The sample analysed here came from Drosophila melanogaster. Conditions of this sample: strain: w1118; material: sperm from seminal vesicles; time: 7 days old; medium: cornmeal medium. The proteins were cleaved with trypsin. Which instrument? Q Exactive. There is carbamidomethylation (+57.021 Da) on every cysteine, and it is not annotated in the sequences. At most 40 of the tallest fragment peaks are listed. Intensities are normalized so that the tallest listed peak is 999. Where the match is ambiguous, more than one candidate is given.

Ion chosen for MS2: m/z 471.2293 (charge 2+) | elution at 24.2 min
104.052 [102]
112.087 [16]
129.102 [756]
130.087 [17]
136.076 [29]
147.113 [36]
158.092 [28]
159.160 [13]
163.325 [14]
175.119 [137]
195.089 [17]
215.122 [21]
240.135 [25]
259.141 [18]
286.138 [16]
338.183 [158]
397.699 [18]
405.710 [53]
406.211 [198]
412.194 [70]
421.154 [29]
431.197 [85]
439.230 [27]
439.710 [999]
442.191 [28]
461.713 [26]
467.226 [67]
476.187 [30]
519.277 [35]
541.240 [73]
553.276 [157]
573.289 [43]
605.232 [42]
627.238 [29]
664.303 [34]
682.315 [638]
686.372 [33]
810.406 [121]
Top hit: MKENYTR (0.99)
Modified residues: none
Annotated peaks:
175.119,y1
439.230,y3
553.276,y4
682.315,y5
810.406,y6
405.710,y6++
158.092,y1-NH3
259.141,y2-NH3
664.303,y5-H2O
104.052,Imm-M
112.087,Imm-R-NH3
136.076,Imm-Y